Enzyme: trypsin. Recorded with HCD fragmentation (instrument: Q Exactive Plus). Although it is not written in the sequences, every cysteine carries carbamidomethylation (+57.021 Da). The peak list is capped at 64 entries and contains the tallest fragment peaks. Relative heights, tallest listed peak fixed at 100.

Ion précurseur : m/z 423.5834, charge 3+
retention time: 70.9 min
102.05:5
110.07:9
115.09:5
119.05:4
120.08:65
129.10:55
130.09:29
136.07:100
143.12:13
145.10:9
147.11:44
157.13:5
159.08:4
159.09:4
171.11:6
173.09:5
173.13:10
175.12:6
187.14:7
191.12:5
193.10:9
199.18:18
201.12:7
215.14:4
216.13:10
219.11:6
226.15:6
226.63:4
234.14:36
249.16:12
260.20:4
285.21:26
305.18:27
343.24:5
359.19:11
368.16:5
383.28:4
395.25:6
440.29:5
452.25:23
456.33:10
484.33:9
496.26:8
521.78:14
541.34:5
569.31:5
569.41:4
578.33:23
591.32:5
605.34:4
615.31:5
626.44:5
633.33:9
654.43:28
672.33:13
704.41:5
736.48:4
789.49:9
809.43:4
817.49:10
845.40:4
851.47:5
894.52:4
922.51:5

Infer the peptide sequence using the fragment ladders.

The precursor appears at m/z 423.5834 with charge 3+; its neutral mass is 1267.728 Da.

y ladder, read from the C-terminal end, beginning with water plus a proton (19.018):
y1 147.11: +128.09 = K
y2 234.14: +87.03 = S
y3 305.18: +71.04 = A
y4 452.25: +147.07 = F
y5 615.31: +163.06 = Y
y6 672.33: +57.02 = G
The gap from the last y ion to the whole peptide (MH+) is 596.41, which corresponds to unidentified residues

b-ion series, N-terminus onward, starting at 1.007 (a proton):
b? 383.28: +382.27 = unidentified residues
b? 484.33: +101.05 = T
b? 654.43: +170.10 = a gap that may be A + V, or G + L/I (this step gives no order)
b? 817.49: +163.06 = Y

The complement of y 672.33 lies 113.08 from b 484.33: L/I

Combined: <gap 382.27>TLGYFASK. These steps give only the mass of each gap. Any L could be I.

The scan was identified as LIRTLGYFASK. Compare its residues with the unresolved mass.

The gap of 382.27 is LIR, calculated 382.269.
Peptide mass: 1267.729 Da (calculated).

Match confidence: 99%
Explained peaks:
| m/z | ion |
|---|---|
| 120.08 | immonium F |
| 129.10 | y1-H2O+ |
| 130.09 | y1-NH3+ |
| 136.07 | immonium Y |
| 143.12 | internal-LG-CO |
| 147.11 | y1+ |
| 159.08 | internal-AS |
| 171.11 | internal-LG |
| 187.14 | internal-TL-CO |
| 191.12 | internal-FA-CO |
| 199.18 | a2+ |
| 215.14 | internal-TL |
| 216.13 | y2-H2O+ |
| 219.11 | internal-FA |
| 226.63 | y4++ |
| 234.14 | y2+ |
| 305.18 | y3+ |
| 368.16 | internal-GYF |
| 383.28 | b3+ |
| 452.25 | y4+ |
| 456.33 | a4+ |
| 484.33 | b4+ |
| 521.78 | y9++ |
| 578.33 | y10++ |
| 615.31 | y5+ |
| 626.44 | a6+ |
| 654.43 | b6+ |
| 672.33 | y6+ |
| 789.49 | a7+ |
| 817.49 | b7+ |